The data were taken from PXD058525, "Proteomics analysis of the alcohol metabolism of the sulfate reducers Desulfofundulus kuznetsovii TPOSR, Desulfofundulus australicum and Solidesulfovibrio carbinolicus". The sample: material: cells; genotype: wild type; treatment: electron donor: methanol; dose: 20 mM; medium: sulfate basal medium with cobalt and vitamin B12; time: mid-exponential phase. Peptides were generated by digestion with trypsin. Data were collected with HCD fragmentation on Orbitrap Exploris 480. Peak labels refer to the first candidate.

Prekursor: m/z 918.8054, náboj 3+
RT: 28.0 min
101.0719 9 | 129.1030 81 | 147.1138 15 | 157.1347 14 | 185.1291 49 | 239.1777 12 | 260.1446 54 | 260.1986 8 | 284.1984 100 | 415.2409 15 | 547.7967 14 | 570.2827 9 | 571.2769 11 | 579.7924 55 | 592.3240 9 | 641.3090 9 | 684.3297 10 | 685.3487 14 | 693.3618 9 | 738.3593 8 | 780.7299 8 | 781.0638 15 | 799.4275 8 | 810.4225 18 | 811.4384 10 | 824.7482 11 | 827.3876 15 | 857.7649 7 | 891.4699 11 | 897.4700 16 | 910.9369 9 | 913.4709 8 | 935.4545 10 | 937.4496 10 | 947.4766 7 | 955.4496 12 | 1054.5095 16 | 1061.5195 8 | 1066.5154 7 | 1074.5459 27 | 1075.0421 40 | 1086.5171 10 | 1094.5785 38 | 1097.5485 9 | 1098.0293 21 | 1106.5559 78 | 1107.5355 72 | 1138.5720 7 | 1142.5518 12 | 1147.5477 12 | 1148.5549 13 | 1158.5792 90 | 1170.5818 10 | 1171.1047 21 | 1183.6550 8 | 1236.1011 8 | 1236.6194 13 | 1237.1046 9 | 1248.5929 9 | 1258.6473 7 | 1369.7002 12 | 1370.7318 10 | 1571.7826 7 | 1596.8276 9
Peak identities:
mz,ion
101.0719,imm(Q)
129.1030,y1-18
147.1138,y1
157.1347,a2
185.1291,b2
260.1446,int MK
260.1986,y2
284.1984,b3
415.2409,b4
547.7967,b10-18^2
570.2827,int PLETE
571.2769,y10-17^2
579.7924,y10^2
592.3240,b11^2
685.3487,b13^2
693.3618,y12^2
810.4225,y7
897.4700,p-64^3
947.4766,y8
1061.5195,y9
1066.5154,b20-17^2
1074.5459,y20-64^2
1075.0421,b20^2
1094.5785,b10-18
1097.5485,y20-18^2
1098.0293,y20-17^2
1106.5559,y20^2
1158.5792,y10
1170.5818,y21^2
1183.6550,b11
1236.1011,y22^2
1369.7002,b13
1571.7826,y14
1596.8276,b15
Peptide candidates:
- ALVMKPLETEAADQVPNHGFAM(ox)QLK: 0.99
Modified residues: oxidation on M22
Calculated monoisotopic mass: 2753.3881 Da
Intensity explained: 70%
Cleavages seen: 13 of 24
Precursor neutral mass: 2753.394 Da